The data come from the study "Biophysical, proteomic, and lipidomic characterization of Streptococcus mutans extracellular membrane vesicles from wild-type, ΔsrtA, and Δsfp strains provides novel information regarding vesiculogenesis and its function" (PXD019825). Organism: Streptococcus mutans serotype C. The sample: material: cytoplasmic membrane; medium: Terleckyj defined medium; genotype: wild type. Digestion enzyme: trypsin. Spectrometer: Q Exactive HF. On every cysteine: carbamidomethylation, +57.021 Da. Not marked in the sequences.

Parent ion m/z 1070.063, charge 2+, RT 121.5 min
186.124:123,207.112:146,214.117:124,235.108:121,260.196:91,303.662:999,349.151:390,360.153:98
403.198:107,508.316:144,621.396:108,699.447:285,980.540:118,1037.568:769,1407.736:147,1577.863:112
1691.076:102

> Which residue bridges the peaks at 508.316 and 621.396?
Spacing 113.080 -> leucine or isoleucine (L/I), residue mass 113.084.

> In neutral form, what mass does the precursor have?
Subtract 1.00728 from the m/z and multiply the result by 2: 2138.111 Da.

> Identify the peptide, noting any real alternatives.
AYNVNGLEQIGPFDITFIK
Reliability: 99%
Other possibilities: nothing close

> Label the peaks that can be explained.
- 260.196: y2
- 508.316: y4
- 621.396: y5
- 980.540: y8
- 1037.568: y9
- 1407.736: y12
- 1577.863: y14
- 235.108: b2
- 349.151: b3
- 207.112: a2
- 186.124: int NV-CO
- 214.117: int NV
- 360.153: int PFD

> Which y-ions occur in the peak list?
y2, y4, y5, y8, y9, y12 and y14.